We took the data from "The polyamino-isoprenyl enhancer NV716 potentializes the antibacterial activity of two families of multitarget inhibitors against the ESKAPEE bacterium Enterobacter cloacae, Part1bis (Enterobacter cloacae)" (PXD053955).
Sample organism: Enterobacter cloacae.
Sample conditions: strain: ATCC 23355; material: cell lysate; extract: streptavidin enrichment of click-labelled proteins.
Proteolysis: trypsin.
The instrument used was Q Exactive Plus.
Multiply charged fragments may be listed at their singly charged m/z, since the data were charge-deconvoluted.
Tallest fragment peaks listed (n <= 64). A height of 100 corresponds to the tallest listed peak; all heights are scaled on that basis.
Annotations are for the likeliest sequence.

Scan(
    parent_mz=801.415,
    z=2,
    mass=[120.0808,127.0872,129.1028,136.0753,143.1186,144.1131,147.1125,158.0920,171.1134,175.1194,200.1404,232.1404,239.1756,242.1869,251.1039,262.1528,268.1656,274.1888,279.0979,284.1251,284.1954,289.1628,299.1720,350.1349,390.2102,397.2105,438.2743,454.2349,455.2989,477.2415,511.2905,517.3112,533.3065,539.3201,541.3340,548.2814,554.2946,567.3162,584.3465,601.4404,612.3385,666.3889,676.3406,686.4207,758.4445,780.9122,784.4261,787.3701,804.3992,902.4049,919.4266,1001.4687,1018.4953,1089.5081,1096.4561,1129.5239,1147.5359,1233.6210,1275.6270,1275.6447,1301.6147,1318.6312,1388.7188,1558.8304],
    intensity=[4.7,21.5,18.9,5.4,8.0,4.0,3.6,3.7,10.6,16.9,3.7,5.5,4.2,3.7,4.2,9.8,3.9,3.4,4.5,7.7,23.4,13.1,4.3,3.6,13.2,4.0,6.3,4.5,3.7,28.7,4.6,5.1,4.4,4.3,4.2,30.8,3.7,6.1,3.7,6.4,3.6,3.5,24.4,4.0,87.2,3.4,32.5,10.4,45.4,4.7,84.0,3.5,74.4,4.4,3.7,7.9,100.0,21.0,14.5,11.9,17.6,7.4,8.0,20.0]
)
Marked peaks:
y1 +R: 175.1194
y2 +G: 232.1404
y3 +G: 289.1628
y4 +T: 390.2102
y5 +S: 477.2415
y6 +A: 548.2814
y7 +Q: 676.3406
y8 +Q: 804.3992
y9 +D: 919.4266
y10 +V: 1018.4953
y11 +E: 1147.5359
y12 +K(+43.01): 1318.6312
b2 +GL: 171.1134
b3 +I: 284.1954
b4 +K(+43.01): 455.2989
b5 +E: 584.3465
y1-17: 158.0920
y8-17: 787.3701
y9-17: 902.4049
y10-17: 1001.4687
y11-18: 1129.5239
y12-17: 1301.6147
b4-17: 438.2743
b5-17: 567.3162
b6-17: 666.3889
b10-18^2: 554.2946
a2: 143.1186
Top hit: GLIK(+43.01)EVDQQASTGGR, probability 90%
Mods: carbamylation on K4
Chemical formula: C65H112N22O25
Explained intensity: 61%
Backbone bonds with an ion: 13 of 14
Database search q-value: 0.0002
Order not shown by the fragments: G1-L2